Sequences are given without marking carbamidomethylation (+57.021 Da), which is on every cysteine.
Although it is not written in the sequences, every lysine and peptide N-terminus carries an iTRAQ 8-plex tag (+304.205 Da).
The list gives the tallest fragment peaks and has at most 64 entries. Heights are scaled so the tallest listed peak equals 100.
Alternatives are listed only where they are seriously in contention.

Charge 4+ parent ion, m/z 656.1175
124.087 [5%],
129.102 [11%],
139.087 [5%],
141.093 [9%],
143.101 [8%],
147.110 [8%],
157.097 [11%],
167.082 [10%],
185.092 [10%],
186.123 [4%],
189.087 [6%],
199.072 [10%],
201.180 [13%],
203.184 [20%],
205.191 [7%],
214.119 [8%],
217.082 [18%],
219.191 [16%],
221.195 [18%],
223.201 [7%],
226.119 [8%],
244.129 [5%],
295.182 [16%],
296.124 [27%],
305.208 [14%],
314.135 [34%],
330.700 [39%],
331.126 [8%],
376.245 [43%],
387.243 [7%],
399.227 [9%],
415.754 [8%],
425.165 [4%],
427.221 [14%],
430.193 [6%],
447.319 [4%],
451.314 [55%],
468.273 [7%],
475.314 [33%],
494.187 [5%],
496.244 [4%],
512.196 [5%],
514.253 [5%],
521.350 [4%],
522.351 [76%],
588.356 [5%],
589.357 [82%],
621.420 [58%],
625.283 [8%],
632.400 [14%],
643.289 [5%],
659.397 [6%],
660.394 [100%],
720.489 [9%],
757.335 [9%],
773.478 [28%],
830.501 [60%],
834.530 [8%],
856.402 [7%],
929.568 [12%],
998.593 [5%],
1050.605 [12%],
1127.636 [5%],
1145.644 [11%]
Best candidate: AVNAIGVSEPSEISENVVAK (near certain, 99%)
Modified residues: only the fixed ones | Monoisotopic mass: 2620.4533 Da | Share of listed intensity explained: 73% | Cleavages seen: 14 of 19 | Precursor neutral mass: 2620.441 Da | Order taken from the database: S8-E9, P10-I13, S14-E15
Fragment assignments: 129.102 = internal GV-CO, 157.097 = internal GV, 167.082 = internal PS-H2O, 185.092 = internal PS, 186.123 = internal VN-CO, 189.087 = internal SE-CO, 199.072 = internal SE-H2O, 214.119 = internal VN, 217.082 = internal SE, 226.119 = internal GVS-H2O, 244.129 = internal GVS, 296.124 = internal SEP-H2O, 314.135 = internal SEP, 376.245 = b(1), 430.193 = internal SENV, 447.319 = a(2), 451.314 = y(1), 475.314 = b(2), 522.351 = y(2), 589.357 = b(3), 621.420 = y(3), 632.400 = a(4), 643.289 = internal PSEISE, 660.394 = b(4), 720.489 = y(4), 773.478 = b(5), 830.501 = b(6), 834.530 = y(5), 929.568 = b(7), 998.593 = b(8)-H2O, 1050.605 = y(7), 1127.636 = b(9)-H2O, 1145.644 = b(9)

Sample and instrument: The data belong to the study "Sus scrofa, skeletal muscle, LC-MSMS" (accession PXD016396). Sample: Sus scrofa domesticus. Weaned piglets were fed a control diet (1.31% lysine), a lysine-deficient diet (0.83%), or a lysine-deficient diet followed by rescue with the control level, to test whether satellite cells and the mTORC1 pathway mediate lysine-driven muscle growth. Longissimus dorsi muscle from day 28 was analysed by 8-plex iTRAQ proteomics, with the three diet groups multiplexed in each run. enzyme=trypsin. Precursors were fragmented using HCD; instrument: Orbitrap Fusion.